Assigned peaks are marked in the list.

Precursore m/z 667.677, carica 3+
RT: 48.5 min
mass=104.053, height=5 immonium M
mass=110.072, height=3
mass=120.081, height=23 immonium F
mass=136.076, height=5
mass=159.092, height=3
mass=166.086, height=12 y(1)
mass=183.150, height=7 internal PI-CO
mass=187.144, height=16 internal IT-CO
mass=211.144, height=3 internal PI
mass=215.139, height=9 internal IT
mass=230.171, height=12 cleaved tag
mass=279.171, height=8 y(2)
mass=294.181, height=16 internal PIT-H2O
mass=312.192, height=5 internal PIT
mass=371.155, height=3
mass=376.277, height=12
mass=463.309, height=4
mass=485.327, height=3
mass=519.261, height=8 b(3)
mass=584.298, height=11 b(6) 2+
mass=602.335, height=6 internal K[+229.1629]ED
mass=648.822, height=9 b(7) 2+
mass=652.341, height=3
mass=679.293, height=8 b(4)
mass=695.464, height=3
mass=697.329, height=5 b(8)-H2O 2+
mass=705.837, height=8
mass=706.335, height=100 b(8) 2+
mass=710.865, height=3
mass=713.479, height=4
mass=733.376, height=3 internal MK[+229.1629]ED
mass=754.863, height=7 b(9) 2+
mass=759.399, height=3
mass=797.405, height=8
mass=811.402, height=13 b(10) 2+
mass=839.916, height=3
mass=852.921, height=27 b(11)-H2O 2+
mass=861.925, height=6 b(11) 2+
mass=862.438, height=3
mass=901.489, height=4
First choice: [+229.1629]-SSDC[+57.0215]MK[+229.1629]EDPITLF
Confidence in the match: 99%
Molecular formula: C81[13C]8H143N17[15N]2O28S2
Theoretical neutral mass: 2000.0000 Da
Explained intensity: 81%
Bond coverage: 9 of 12
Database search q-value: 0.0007
Stretches of unproven order: S1-D3, M5-K6

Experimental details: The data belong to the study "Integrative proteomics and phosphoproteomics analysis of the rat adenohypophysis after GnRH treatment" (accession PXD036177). Species: Rattus norvegicus. Proteins were cut into peptides with trypsin. Instrument = Q Exactive HF; fragmentation = HCD.